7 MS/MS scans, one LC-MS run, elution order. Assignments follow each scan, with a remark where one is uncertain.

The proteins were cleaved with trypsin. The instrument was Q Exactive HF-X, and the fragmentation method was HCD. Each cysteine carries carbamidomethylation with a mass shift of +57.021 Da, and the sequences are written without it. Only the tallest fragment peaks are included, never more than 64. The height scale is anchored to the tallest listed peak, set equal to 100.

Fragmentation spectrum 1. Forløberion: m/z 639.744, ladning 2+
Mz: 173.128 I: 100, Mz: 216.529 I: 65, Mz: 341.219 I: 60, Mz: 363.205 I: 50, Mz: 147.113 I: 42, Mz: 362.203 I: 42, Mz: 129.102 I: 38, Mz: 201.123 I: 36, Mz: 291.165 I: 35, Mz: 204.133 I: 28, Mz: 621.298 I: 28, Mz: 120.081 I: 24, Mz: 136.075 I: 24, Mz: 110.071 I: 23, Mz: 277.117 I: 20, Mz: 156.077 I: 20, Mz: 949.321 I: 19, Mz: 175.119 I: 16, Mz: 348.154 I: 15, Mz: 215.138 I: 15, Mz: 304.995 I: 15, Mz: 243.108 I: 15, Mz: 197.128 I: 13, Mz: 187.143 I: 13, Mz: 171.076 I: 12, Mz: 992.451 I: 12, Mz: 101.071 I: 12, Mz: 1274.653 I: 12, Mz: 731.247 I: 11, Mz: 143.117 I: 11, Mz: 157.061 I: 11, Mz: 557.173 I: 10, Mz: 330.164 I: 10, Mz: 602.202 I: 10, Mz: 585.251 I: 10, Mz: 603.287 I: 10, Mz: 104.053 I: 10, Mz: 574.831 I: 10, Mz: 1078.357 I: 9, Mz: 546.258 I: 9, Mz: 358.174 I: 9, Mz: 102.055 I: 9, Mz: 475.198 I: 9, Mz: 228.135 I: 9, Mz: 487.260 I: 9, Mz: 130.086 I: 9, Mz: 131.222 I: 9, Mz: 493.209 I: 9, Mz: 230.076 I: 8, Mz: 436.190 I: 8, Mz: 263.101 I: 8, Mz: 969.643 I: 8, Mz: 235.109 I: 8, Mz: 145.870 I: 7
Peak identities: nothing assigned
Putative peptide: no reliable match

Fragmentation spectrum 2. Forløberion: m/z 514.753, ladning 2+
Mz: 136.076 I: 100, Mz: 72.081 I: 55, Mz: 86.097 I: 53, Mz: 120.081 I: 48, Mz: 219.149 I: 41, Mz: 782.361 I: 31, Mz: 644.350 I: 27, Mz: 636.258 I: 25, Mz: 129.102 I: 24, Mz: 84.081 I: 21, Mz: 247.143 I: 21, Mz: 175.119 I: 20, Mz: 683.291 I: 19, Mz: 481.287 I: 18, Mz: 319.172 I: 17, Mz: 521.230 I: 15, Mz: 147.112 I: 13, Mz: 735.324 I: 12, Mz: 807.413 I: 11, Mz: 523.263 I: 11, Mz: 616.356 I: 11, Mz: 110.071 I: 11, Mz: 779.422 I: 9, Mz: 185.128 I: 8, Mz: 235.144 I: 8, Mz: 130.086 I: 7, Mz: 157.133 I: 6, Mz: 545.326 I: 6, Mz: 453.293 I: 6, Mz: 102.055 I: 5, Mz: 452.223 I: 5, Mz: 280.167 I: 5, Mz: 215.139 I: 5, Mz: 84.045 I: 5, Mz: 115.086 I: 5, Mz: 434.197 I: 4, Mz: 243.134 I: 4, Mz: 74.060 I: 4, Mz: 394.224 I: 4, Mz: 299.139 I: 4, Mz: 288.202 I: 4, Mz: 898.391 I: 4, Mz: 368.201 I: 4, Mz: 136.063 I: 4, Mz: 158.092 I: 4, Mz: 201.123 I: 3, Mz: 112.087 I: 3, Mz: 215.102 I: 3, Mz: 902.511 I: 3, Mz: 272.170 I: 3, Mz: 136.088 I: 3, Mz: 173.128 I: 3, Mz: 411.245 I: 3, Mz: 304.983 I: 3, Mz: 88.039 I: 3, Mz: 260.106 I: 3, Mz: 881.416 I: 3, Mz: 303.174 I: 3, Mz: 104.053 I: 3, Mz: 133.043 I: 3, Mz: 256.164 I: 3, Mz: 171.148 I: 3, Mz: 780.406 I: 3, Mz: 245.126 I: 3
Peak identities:
m/z 175.119: y1
m/z 452.223: y3
m/z 523.263: y4
m/z 683.291: y5
m/z 782.361: y6
m/z 247.143: b2
m/z 158.092: y1-17
m/z 219.149: a2
m/z 260.106: internal VC
m/z 72.081: Imm-V
m/z 112.087: Imm-R-17
m/z 120.081: Imm-F
m/z 133.043: Imm-C(cam)
m/z 136.076: Imm-Y
Putative peptide: FVVCAYNR (confidence 99%)

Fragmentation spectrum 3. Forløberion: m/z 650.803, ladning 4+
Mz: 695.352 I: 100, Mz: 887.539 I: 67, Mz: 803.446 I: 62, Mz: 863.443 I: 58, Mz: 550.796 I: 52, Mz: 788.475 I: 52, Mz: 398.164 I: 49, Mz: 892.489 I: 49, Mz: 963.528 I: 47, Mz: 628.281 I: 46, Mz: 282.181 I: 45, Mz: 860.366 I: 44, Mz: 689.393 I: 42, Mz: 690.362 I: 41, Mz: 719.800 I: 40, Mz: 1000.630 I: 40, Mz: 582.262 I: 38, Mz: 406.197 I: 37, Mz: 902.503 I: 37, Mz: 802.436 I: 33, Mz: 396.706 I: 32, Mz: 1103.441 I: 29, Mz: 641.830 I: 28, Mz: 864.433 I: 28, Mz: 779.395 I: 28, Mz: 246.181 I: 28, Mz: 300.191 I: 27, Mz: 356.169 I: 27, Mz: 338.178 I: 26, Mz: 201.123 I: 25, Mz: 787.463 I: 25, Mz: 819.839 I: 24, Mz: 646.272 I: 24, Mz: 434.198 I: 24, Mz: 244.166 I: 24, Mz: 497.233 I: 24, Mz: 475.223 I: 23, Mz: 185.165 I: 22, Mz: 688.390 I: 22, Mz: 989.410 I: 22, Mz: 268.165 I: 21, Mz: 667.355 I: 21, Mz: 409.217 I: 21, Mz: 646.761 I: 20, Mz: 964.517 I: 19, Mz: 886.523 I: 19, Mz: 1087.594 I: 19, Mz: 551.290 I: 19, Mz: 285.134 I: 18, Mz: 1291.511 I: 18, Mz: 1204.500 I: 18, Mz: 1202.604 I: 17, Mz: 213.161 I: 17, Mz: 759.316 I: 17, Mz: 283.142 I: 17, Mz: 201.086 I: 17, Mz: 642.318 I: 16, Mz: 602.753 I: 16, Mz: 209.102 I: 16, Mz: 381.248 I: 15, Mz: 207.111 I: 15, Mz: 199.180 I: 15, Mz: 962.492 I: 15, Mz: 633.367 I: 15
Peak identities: nothing assigned
Putative peptide: not identified

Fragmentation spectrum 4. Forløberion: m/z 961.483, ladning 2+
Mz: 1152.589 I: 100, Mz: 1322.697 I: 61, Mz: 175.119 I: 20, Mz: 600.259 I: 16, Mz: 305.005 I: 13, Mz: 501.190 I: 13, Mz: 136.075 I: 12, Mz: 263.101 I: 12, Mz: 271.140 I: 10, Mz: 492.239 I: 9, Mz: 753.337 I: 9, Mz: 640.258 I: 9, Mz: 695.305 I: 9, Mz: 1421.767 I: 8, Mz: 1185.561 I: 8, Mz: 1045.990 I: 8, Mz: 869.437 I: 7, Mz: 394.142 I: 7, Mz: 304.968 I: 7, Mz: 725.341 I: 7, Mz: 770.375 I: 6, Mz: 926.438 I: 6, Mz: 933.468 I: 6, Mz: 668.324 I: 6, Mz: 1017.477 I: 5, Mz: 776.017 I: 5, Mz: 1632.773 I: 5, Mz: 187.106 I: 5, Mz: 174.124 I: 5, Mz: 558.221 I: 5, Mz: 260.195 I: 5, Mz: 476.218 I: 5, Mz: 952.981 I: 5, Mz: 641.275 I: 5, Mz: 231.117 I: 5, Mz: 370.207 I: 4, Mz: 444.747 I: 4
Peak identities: nothing assigned
Putative peptide: unidentified

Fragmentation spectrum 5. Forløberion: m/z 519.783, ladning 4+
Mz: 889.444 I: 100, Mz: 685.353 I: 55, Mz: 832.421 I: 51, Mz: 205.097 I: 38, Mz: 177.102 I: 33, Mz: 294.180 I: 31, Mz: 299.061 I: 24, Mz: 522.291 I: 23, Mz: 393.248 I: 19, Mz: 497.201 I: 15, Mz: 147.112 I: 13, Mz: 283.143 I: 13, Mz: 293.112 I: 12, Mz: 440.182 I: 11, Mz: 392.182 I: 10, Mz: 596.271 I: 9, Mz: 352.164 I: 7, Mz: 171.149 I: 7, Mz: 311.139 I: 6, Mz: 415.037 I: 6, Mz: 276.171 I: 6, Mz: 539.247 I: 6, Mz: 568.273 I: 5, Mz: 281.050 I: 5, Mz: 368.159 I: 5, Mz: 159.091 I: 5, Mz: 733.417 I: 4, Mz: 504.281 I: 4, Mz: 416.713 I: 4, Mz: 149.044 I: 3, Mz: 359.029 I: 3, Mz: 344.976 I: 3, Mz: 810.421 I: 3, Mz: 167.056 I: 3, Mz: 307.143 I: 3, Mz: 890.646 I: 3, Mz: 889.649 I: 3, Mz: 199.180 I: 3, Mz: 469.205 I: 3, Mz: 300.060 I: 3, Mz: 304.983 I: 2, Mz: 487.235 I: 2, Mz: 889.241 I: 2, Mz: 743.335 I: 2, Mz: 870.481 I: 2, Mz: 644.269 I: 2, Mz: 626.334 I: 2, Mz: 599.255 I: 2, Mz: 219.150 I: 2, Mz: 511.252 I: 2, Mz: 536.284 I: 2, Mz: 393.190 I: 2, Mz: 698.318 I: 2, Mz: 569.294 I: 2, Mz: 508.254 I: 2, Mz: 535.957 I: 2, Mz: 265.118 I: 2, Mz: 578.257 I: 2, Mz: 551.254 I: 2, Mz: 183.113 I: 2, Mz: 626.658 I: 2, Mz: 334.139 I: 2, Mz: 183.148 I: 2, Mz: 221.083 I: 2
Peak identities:
m/z 147.112: y1
m/z 294.180: y2
m/z 183.113: y3^2
m/z 733.417: y7
m/z 870.481: y8
m/z 685.353: y12^2
m/z 535.957: y14^3
m/z 626.334: y17^3
m/z 276.171: y2-18
m/z 171.149: a2
m/z 393.190: internal HGPT
m/z 159.091: Imm-W
Putative peptide: VVGDVHVAELWHGPTLAFK with an M+1 precursor (confidence 65%)

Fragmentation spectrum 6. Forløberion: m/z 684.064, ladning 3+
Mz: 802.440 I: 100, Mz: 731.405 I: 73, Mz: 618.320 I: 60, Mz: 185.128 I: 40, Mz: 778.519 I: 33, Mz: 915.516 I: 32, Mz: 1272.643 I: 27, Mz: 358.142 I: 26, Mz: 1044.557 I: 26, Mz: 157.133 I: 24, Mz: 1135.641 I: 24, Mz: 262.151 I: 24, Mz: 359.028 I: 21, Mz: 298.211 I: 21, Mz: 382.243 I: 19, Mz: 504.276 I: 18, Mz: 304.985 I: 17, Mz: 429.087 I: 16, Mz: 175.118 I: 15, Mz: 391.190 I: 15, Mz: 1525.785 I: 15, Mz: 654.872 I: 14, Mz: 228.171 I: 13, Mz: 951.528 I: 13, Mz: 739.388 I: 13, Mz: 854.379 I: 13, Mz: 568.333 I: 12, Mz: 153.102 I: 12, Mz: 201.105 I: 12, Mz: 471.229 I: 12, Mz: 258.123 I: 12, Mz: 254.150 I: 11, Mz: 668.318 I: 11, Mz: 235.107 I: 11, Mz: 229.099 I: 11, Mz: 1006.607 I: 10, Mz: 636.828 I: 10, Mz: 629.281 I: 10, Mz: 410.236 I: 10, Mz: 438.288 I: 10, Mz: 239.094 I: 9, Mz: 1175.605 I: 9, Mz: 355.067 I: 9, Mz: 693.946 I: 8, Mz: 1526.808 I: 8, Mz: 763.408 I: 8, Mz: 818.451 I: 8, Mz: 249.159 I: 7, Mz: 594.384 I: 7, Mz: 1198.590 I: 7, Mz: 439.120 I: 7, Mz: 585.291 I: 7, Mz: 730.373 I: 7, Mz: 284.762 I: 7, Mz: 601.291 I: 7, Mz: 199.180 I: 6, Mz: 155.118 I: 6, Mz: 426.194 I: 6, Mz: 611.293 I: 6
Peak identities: nothing assigned
Putative peptide: none found

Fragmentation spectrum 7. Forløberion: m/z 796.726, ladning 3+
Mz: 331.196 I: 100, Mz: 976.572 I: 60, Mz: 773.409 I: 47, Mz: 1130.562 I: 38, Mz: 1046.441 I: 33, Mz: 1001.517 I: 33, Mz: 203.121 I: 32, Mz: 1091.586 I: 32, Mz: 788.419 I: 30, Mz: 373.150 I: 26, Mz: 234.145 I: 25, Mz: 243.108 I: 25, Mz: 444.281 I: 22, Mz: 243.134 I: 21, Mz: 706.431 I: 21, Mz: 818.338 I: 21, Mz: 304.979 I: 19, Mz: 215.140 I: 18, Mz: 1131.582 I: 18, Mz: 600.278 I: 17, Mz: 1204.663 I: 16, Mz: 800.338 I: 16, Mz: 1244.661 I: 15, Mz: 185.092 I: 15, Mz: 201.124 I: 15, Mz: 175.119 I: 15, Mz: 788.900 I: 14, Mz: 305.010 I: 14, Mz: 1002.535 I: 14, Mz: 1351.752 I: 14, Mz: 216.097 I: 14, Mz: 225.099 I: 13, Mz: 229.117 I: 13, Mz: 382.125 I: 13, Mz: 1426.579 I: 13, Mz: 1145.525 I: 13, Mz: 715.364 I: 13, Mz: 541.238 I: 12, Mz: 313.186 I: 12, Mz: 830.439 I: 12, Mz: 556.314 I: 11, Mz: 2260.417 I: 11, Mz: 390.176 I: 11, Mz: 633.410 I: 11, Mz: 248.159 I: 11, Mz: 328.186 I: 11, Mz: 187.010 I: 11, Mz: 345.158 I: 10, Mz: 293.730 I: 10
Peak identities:
m/z 234.145: y2
m/z 331.196: y3
m/z 444.281: y4
m/z 773.409: y7
m/z 1001.517: y9
m/z 1130.562: y10
m/z 818.338: b9
m/z 1046.441: b11
m/z 1145.525: b12
m/z 313.186: y3-18
m/z 800.338: b9-18
m/z 203.121: a2
m/z 328.186: internal LDV
Putative peptide: VMSADGDAALDVLQ[+0.9840]DISQNLPSK (confidence 90%)